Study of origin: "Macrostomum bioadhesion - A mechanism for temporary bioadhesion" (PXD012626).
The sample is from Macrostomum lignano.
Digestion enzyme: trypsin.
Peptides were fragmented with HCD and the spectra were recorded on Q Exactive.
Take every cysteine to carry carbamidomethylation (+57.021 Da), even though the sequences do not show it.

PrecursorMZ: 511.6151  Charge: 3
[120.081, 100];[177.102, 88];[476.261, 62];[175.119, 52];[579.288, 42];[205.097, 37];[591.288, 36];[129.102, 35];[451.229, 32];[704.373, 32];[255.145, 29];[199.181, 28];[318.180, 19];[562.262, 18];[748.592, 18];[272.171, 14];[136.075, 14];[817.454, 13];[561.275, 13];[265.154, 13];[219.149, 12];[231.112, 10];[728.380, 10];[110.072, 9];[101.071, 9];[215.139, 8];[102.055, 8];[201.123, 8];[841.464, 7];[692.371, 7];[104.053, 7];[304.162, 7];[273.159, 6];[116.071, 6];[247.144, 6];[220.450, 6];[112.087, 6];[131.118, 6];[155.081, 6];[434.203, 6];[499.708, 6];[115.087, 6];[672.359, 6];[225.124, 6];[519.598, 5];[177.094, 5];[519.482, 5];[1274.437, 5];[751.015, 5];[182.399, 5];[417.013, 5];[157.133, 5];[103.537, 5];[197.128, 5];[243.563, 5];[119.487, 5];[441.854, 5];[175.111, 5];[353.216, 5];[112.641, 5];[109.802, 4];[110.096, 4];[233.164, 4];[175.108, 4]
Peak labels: {"175.12": "y1", "304.16": "y2", "451.23": "y3", "579.29": "y4", "692.37": "y5", "728.38": "b6", "841.46": "b7", "434.20": "y3-NH3", "561.28": "y4-H2O", "562.26": "y4-NH3", "353.22": "b3-H2O", "101.07": "imm. Q", "102.06": "imm. E", "112.09": "imm. R-NH3", "120.08": "imm. F"}
Rank 1: IKELEDLLQFER
Posterior probability: 0.99
Elemental formula: C69H113N17O22; Share of listed intensity explained: 33%; Bonds covered: 6 of 11; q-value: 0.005; Observed mass: 1531.823 Da; Stretches of unproven order: I1-D6